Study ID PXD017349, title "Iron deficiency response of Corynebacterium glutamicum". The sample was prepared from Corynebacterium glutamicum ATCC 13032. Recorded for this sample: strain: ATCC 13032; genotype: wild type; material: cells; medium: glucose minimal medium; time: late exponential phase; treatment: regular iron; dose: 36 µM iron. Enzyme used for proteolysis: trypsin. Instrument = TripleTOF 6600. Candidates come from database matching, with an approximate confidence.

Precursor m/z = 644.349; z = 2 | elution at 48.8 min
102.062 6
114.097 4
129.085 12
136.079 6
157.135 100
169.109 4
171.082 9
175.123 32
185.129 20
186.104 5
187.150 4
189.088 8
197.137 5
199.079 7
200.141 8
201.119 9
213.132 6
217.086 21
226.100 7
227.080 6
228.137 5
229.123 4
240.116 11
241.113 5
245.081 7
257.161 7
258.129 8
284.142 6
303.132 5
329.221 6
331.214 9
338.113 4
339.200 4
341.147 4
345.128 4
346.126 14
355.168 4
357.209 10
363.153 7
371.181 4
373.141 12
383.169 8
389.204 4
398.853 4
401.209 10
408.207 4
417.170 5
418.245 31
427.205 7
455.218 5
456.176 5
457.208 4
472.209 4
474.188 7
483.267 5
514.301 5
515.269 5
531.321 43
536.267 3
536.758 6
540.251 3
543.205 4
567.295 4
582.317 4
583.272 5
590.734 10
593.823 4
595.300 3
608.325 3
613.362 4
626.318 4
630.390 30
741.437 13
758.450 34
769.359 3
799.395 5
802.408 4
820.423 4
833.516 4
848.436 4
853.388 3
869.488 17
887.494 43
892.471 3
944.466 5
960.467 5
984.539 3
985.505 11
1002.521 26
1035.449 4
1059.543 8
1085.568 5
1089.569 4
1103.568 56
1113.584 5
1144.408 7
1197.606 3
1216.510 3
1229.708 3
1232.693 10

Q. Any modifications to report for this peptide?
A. No reportable modification.

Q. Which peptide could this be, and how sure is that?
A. AITDEQVLSGVR
How sure: 99%

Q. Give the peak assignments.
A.
* 157.135 = a2
* 185.129 = b2
* 257.161 = y2-NH3
* 331.214 = y3
* 346.126 = int. TDE
* 401.209 = b4
* 418.245 = y4
* 514.301 = y5-NH3
* 531.321 = y5
* 613.362 = y6-NH3
* 630.390 = y6
* 741.437 = y7-NH3
* 758.450 = y7
* 869.488 = y8-H2O
* 887.494 = y8
* 985.505 = y9-NH3
* 1002.521 = y9
* 1085.568 = y10-H2O
* 1103.568 = y10
* 1113.584 = b11